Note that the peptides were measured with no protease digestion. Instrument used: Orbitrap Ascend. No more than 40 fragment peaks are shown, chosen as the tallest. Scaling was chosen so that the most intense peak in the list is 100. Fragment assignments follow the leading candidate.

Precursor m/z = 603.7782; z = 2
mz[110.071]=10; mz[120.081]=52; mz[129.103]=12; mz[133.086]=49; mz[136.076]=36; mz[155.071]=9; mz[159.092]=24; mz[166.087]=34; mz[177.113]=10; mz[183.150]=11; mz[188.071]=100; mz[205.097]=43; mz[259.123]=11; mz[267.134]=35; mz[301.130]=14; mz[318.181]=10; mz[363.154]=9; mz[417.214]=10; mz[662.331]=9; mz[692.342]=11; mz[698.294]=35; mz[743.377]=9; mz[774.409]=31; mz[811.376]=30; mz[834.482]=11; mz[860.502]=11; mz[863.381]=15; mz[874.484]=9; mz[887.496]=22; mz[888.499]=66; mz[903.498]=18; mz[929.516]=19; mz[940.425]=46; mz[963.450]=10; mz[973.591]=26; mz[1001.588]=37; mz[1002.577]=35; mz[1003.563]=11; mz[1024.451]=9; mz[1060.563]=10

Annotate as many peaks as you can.
166.087 (y1) | 267.134 (y2) | 301.130 (b2) | 698.294 (b5) | 811.376 (b6) | 940.425 (b7) | 110.071 (imm H) | 120.081 (imm F) | 136.076 (imm Y)

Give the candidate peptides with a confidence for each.
HYSFYIETF
Probability correct: 0.99
Competing matches: none

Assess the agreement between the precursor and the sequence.
Taking 603.7769 as the calculated m/z, the error equals +2.1 ppm.

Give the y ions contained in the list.
y1 and y2.